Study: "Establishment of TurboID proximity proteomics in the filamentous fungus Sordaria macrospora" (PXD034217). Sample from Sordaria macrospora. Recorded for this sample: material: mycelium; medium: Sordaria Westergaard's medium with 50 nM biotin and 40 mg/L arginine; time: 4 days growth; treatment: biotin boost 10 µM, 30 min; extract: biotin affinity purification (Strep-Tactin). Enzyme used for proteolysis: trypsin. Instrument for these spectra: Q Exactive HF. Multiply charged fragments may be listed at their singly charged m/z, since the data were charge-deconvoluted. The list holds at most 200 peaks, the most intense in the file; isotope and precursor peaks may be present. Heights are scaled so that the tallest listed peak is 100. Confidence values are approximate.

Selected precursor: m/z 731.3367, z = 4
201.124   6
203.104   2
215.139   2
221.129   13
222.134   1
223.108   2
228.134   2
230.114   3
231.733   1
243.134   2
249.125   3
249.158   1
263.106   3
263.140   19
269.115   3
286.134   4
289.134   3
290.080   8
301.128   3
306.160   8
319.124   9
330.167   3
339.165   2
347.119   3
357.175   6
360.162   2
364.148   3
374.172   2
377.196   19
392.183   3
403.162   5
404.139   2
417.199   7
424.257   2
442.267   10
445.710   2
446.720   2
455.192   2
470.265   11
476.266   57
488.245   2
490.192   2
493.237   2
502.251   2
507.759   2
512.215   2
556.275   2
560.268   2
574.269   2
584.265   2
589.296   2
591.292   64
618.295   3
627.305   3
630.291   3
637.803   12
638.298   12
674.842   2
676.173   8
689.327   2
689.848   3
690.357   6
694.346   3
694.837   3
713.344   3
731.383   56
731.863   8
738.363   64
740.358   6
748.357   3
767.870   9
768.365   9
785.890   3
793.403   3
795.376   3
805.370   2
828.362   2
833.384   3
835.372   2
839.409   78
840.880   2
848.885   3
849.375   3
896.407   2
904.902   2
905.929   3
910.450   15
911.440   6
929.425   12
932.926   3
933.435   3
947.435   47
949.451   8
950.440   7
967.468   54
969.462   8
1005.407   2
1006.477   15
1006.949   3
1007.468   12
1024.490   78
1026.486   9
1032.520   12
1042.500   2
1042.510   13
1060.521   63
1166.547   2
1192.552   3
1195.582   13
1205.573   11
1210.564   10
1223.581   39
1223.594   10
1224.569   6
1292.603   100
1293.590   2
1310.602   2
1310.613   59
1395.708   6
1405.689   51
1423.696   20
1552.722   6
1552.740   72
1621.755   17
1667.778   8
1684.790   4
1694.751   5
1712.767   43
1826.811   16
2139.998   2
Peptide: ETSH[Carbamidomethyl]ALHNLYSLEC[Carbamidomethyl]WGGATFDVAMR
Estimated confidence: outside chance, 30%
Next best: [Carbamidomethyl]-ETSHALHNLYSLEC[Carbamidomethyl]WGGATFDVAMR, outside chance, 15%; E[Carbamidomethyl]TSHALHNLYSLEC[Carbamidomethyl]WGGATFDVAMR, outside chance, 15%; ETSHALH[Carbamidomethyl]NLYSLEC[Carbamidomethyl]WGGATFDVAMR, outside chance, 10%
Positional isomers that this scan does not fully resolve.
Precursor neutral mass: 2921.318 Da
Peak annotations for the first candidate:
m/z 306.16: y2
m/z 377.20: y3
m/z 476.27: y4
m/z 591.29: y5
m/z 738.36: y6
m/z 839.41: y7
m/z 910.45: y8
m/z 967.47: y9
m/z 1024.49: y10
m/z 1210.56: y11
m/z 512.22: b4
m/z 833.38: b7
m/z 417.20: b7(2+)
m/z 947.44: b8
m/z 1060.52: b9
m/z 1223.58: b10
m/z 1310.61: b11
m/z 1423.70: b12
m/z 1552.74: b13
m/z 1712.77: b14
m/z 1006.95: b17(2+)
m/z 289.13: y2-NH3
m/z 574.27: y5-NH3
m/z 446.72: y8-H2O(2+)
m/z 949.45: y9-H2O
m/z 950.44: y9-NH3
m/z 1006.48: y10-H2O
m/z 1007.47: y10-NH3
m/z 1192.55: y11-H2O
m/z 929.43: b8-H2O
m/z 1042.51: b9-H2O
m/z 1205.57: b10-H2O
m/z 1292.60: b11-H2O
m/z 1293.59: b11-NH3
m/z 1405.69: b12-H2O
m/z 767.87: b13-H2O(2+)
m/z 1694.75: b14-H2O
m/z 203.10: a2
m/z 1032.52: a9
m/z 1195.58: a10
m/z 1395.71: a12
m/z 201.12: internal SL
m/z 215.14: internal LE-CO
m/z 221.13: internal TF-CO
m/z 228.13: internal NL
m/z 230.11: internal GAT
m/z 243.13: internal LE
m/z 249.13: internal TF
m/z 290.08: internal EC[Carbamidomethyl]
m/z 301.13: internal WGG
m/z 319.12: internal C[Carbamidomethyl]W-CO
m/z 330.17: internal SLE
m/z 347.12: internal C[Carbamidomethyl]W
m/z 364.15: internal TFD
m/z 403.16: internal LEC[Carbamidomethyl]
m/z 404.14: internal C[Carbamidomethyl]WG
m/z 222.13: internal TF-CO M+1
m/z 768.37: b13-H2O(2+) M+1